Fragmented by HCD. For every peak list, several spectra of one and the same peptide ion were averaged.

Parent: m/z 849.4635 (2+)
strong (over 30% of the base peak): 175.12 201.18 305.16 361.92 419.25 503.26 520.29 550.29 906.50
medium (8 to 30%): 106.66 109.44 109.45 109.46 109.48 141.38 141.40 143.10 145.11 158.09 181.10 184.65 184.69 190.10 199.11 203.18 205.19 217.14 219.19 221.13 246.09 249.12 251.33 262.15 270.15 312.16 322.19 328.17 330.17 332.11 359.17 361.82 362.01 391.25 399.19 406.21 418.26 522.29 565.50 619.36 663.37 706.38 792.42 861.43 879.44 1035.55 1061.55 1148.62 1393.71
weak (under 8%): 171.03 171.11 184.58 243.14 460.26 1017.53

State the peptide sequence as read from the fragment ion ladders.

Neutral mass 1696.912 Da (precursor m/z 849.4635, 2+).

Here is the y series, read from the C-terminus and starting from water plus a proton (19.018):
y1 175.12: +156.10 = R
y2 322.19: +147.07 = F
y4 520.29: +198.10 = possibly P + T
y5 619.36: +99.07 = V
y6 706.38: +87.02 = S
y8 906.50: +200.12 = possibly L/I + S, or T + V
y9 1035.55: +129.05 = E
y10 1148.62: +113.07 = L/I
Last y ion to MH+: 549.30 = possibly M + N, after taking off the terminal +304.21

Take a proton (1.007) as the start and read the b series from the N-terminus:
b1 419.25: +418.24 = N with the terminal +304.21
b2 550.29: +131.04 = M
b3 663.37: +113.08 = L/I
b4 792.42: +129.05 = E
b5 879.44: +87.02 = S

From b 879.44, y 706.38 and the neutral mass: 113.11 = L/I

Putting the steps together: [iTRAQ8plex]-NMLESLSV<gap 198.10>FR. This is not a full sequence. Read L as L or I.

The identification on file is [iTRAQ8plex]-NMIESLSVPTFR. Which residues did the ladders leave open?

PT weighs 198.100, for the gap of 198.10.
The whole peptide comes to 1696.912 Da, against 1696.912 measured.

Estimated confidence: almost certain, 99%
Assignments: 158.09: y(1)-NH3, 171.11: int(PT-CO), 175.12: y(1), 181.10: int(PT-H2O), 199.11: int(PT), 221.13: int(TF-CO), 243.14: int(IE), 249.12: int(TF), 305.16: y(2)-NH3, 312.16: int(IES-H2O), 322.19: y(2), 330.17: int(IES), 391.25: a(1), 406.21: y(3)-NH3, 419.25: b(1), 503.26: y(4)-NH3, 520.29: y(4), 522.29: a(2), 550.29: b(2), 619.36: y(5), 663.37: b(3), 706.38: y(6), 792.42: b(4), 861.43: b(5)-H2O, 879.44: b(5), 906.50: y(8), 1017.53: y(9)-H2O, 1035.55: y(9), 1061.55: b(7)-H2O, 1148.62: y(10)